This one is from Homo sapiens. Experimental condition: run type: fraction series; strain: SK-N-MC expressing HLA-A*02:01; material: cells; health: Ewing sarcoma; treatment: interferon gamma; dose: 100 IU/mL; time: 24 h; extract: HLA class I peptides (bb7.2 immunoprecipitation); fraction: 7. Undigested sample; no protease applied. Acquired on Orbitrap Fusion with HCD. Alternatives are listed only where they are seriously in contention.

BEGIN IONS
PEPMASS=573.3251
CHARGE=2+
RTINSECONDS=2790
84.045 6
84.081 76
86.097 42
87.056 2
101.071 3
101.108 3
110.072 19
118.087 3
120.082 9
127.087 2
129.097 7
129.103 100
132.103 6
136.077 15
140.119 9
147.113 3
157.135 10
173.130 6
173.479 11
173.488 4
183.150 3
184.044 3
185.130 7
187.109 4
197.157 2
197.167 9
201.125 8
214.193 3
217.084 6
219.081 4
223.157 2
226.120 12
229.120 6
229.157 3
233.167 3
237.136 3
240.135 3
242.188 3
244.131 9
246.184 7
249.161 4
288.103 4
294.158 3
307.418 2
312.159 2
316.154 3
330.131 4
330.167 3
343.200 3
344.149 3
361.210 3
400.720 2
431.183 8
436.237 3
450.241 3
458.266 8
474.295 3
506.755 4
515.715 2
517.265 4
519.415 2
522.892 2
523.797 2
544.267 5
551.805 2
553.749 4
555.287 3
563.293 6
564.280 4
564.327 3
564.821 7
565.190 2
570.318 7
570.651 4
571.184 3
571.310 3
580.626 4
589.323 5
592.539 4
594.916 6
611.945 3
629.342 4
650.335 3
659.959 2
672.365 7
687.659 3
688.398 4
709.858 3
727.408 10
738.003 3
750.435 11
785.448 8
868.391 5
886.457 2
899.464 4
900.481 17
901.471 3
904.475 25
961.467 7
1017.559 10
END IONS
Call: KITDVDIDKV (prob. 99%)
Modified residues: none; Formula: C50H88N12O18; Bond coverage: 8 of 9; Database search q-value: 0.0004; Protein: Mediator of RNA polymerase II transcription subunit 16 (MED16, Q9Y2X0); Species: Homo sapiens; Observed mass: 1144.636 Da; Residues whose order the peaks leave open: T3-D4
Annotated peaks: [(84.081, "imm. K-NH3"), (86.097, "imm. L/I"), (101.108, "a(1)+"), (118.087, "y(1)+"), (214.193, "a(2)+"), (229.157, "y(2)-NH3+"), (242.188, "b(2)+"), (246.184, "y(2)+"), (312.159, "internal ITD-H2O"), (316.154, "internal TDV"), (330.131, "internal DVD"), (330.167, "internal ITD"), (343.200, "y(3)-H2O+"), (344.149, "internal DID"), (361.210, "y(3)+"), (431.183, "internal TDVD"), (458.266, "b(4)+"), (474.295, "y(4)+"), (564.327, "prec-H2O++"), (564.821, "prec-NH3++"), (571.310, "y(5)-H2O+"), (589.323, "y(5)+"), (672.365, "b(6)+"), (688.398, "y(6)+"), (785.448, "b(7)+"), (886.457, "y(8)-H2O+"), (900.481, "b(8)+"), (904.475, "y(8)+"), (1017.559, "y(9)+")]